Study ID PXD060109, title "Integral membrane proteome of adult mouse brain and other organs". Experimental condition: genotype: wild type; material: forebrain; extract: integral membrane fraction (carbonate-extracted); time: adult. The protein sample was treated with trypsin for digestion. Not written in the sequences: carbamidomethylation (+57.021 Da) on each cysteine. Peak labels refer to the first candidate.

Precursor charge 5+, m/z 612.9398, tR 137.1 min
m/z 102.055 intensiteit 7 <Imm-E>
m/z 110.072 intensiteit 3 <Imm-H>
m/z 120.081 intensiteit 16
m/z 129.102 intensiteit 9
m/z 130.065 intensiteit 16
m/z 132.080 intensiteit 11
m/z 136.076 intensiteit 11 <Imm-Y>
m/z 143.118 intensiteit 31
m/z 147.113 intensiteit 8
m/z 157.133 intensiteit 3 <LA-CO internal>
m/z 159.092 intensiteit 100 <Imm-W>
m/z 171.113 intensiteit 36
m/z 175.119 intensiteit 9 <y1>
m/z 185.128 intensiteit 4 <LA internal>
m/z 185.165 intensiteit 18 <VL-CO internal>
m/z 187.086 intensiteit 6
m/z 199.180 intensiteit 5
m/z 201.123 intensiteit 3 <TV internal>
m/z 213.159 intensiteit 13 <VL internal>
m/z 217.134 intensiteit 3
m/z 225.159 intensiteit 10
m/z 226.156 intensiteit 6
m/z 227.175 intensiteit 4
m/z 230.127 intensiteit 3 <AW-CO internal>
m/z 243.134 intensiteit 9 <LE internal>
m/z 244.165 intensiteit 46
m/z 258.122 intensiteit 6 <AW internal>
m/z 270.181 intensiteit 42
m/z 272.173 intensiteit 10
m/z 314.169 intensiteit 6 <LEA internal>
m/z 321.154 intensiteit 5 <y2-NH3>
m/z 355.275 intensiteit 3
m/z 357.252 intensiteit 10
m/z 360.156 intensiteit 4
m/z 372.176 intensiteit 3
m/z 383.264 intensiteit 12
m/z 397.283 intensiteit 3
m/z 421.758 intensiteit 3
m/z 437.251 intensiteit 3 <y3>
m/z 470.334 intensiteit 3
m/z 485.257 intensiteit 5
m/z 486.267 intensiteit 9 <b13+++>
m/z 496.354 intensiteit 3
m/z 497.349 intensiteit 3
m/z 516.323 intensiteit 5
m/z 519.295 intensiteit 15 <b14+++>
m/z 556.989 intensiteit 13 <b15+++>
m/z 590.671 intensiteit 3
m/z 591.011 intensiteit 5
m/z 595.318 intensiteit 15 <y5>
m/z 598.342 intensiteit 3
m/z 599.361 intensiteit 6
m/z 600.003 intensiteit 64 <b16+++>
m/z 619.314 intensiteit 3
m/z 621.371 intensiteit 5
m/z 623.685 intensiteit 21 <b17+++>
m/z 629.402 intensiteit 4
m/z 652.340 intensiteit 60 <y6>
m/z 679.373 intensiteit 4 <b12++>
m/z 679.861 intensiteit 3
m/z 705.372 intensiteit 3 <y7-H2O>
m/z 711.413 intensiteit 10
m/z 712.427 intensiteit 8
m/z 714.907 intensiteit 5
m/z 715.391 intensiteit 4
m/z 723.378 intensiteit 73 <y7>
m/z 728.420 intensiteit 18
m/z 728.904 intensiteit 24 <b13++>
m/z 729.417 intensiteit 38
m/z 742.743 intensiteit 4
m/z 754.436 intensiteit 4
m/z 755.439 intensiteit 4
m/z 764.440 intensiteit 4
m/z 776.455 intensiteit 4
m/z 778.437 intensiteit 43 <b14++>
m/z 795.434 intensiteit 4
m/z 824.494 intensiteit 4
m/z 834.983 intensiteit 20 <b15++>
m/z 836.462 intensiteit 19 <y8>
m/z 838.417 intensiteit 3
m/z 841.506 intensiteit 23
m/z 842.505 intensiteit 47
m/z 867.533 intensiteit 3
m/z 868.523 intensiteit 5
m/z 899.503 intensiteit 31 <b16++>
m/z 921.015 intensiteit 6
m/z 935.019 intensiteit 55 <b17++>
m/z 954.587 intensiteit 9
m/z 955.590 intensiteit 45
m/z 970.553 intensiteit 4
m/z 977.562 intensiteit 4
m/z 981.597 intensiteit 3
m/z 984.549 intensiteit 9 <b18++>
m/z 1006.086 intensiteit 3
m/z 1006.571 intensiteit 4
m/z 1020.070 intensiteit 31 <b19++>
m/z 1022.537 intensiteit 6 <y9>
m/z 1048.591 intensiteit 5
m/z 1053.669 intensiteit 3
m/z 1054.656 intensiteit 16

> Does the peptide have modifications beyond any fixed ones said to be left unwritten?
None.

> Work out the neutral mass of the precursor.
Evaluating 5 × (m/z − 1.00728) gives 3059.663 Da.

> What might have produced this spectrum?
SRPLPVHVREEGVVLEAVAWLAGGTVYR (near certain, 99%)
Probably co-isolated: GIVLLEELLPK [z=2] - y1 147.113; b2 171.113; y2 244.165; b3 270.181; b4 383.264; y4 470.334; y6 728.420; b7 754.436; y7 841.506; y8 954.587